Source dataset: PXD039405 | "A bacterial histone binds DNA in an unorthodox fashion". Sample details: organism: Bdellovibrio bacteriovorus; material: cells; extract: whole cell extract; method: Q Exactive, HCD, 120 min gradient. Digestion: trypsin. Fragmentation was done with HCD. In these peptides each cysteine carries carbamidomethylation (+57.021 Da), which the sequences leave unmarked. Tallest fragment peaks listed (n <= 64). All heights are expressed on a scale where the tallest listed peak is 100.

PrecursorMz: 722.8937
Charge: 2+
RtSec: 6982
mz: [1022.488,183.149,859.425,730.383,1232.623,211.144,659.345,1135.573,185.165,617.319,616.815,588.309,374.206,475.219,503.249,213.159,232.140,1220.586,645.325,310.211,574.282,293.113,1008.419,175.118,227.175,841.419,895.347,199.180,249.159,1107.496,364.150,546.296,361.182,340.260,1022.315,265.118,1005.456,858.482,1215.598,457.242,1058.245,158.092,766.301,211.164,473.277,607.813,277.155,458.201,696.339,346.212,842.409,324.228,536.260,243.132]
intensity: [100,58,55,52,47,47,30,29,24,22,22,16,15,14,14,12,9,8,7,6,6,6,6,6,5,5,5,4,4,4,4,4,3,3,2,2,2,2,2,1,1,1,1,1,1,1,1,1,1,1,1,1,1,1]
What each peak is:
175.118	y1 +R
232.140	y2 +G
361.182	y3 +E
588.309	y5 +LN
659.345	y6 +A
730.383	y7 +A
859.425	y8 +E
1022.488	y9 +Y
1135.573	y10 +L
1232.623	y11 +P
616.815	y11^2+
213.159	b2 +VL
310.211	b3 +P
158.092	y1-NH3
458.201	y4-NH3
841.419	y8-H2O
1005.456	y9-NH3
1215.598	y11-NH3
607.813	y11-H2O^2+
185.165	a2
183.149	internal-LP-CO
211.144	internal-LP
249.159	internal-LY-CO
265.118	internal-YE-CO
277.155	internal-LY
293.113	internal-YE
324.228	internal-LPL
364.150	internal-YEA
374.206	internal-PLY
503.249	internal-PLYE
574.282	internal-PLYEA
645.325	internal-PLYEAA
617.319	y11^2+ isotope
Call: VLPLYEAALNEGR
Reliability: 99%
Modified residues: none; Calculated monoisotopic mass: 1443.7722 Da; Intensity explained: 90%; Bond coverage: 10 of 12; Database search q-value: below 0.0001; Observed mass: 1443.773 Da; Order not shown by the fragments: V1-L2, L9-N10
Probably co-isolated: IILVIEDDETMR/2 at m/z 723.88, with b2 227.175, b3 340.260, y6 766.301, y7 895.347, y9 1107.496, y10 1220.586